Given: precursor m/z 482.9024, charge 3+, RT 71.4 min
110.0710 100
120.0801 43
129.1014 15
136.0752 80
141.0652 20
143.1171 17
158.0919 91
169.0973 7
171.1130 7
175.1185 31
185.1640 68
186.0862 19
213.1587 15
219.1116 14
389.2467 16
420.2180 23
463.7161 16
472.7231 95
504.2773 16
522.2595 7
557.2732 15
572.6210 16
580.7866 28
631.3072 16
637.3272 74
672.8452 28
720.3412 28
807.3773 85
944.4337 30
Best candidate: NAAFVHSSEDTLR (prob. 0.99)
PTMs: none; Cleavages seen: 8 of 12; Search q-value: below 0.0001; Precursor neutral mass: 1445.685 Da; Order taken from the database: N1-A2, A3-F4, S8-E9, T11-L12
Ions assigned: imm(H) 110.0710, imm(F) 120.0801, a2 158.0919, y1 175.1185, b2 186.0862, AF internal 219.1116, y3 389.2467, y8-H2O^2 463.7161, y8^2 472.7231, y4 504.2773, y9^2 522.2595, y11^2 631.3072, y6 720.3412, y7 807.3773, y8 944.4337

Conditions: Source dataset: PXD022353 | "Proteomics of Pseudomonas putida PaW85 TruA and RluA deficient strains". Sample origin: Pseudomonas putida KT2440. Conditions of this sample: strain: PaW85 (KT2440 isogenic); material: whole cells; genotype: wild type; medium: M9 glucose + casamino acids; time: mid-log phase. Digested with trypsin. For these measurements the instrument was LTQ Orbitrap XL.